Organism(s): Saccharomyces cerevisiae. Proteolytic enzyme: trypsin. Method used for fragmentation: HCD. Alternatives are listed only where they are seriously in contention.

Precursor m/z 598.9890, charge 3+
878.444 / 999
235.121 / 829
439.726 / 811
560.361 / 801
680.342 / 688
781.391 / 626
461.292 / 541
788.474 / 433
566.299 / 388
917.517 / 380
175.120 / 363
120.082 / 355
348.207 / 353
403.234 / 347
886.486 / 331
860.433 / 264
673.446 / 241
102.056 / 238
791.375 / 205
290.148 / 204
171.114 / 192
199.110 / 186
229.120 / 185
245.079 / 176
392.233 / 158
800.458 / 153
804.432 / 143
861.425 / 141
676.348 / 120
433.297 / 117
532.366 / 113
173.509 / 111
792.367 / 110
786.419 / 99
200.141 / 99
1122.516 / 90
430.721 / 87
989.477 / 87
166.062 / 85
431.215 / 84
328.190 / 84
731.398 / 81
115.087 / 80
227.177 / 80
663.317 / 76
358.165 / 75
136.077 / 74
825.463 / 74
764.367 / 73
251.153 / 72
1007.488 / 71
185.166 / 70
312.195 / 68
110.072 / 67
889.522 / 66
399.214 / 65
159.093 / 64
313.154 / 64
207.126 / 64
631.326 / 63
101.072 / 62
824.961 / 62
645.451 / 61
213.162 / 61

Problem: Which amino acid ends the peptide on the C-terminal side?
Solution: Arginine [R].

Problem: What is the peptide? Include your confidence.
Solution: PHLIVLDEPTNYLDR
Assignment confidence: probable, 90%
Other possibilities: PHLLVLDEPTNYLDR (unlikely, 10%)
Leucine and isoleucine cannot be told apart here.

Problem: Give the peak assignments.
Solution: [(175.120, "y1"), (290.148, "y2"), (403.234, "y3"), (566.299, "y4"), (680.342, "y5"), (781.391, "y6"), (878.444, "y7"), (439.726, "y7²⁺"), (1007.488, "y8"), (1122.516, "y9"), (235.121, "b2"), (348.207, "b3"), (461.292, "b4"), (560.361, "b5"), (673.446, "b6"), (788.474, "b7"), (917.517, "b8"), (663.317, "y5-NH3"), (764.367, "y6-NH3"), (860.433, "y7-H2O"), (861.425, "y7-NH3"), (430.721, "y7-H2O²⁺"), (431.215, "y7-NH3²⁺"), (989.477, "y8-H2O"), (207.126, "a2"), (433.297, "a4"), (532.366, "a5"), (645.451, "a6"), (889.522, "a8"), (171.114, "internal PT-CO"), (185.166, "internal IV-CO"), (199.110, "internal PT"), (213.162, "internal IV"), (227.177, "internal LI"), (229.120, "internal LD"), (245.079, "internal DE"), (251.153, "internal HL"), (313.154, "internal PTN"), (328.190, "internal VLD"), (358.165, "internal LDE"), (102.056, "imm(E)"), (110.072, "imm(H)"), (136.077, "imm(Y)")]

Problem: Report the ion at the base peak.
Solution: Peak at m/z 878.444, assigned y7: the last 7 residues (PTNYLDR), charge 1+.